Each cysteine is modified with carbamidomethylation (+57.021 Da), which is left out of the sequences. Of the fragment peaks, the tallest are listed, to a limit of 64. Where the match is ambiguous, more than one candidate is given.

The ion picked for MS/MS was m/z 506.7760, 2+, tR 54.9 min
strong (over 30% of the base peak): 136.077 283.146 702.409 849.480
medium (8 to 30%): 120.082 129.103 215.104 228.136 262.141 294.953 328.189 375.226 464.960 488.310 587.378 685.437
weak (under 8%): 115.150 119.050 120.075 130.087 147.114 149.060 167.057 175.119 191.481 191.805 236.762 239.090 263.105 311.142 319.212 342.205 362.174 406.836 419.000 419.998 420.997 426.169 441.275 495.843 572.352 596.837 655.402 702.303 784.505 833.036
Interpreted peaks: [(147.114, "y1"), (262.141, "y2"), (375.226, "y3"), (488.310, "y4"), (587.378, "y5"), (702.409, "y6"), (849.480, "y7"), (311.142, "b2"), (426.169, "b3"), (129.103, "y1-18"), (130.087, "y1-17"), (283.146, "a2"), (215.104, "int. DV"), (263.105, "int. FD"), (328.189, "int. DVL"), (342.205, "int. LLD"), (362.174, "int. FDV"), (441.275, "int. DVLL"), (120.082, "imm F"), (136.077, "imm Y")]
Sequences that fit:
1. YFDVLLDK	very strong, 99%
Monoisotopic mass: 1011.5277 Da | Precursor mass error: +9.6 ppm | Cleavages seen: 7 of 7 | Source protein: Protein mab-21-like 4 (MAB21L4, Q08AI8) | Residues: 410-417 | Observed mass: 1011.537 Da

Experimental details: This one is from Homo sapiens. Fragmentation method: HCD.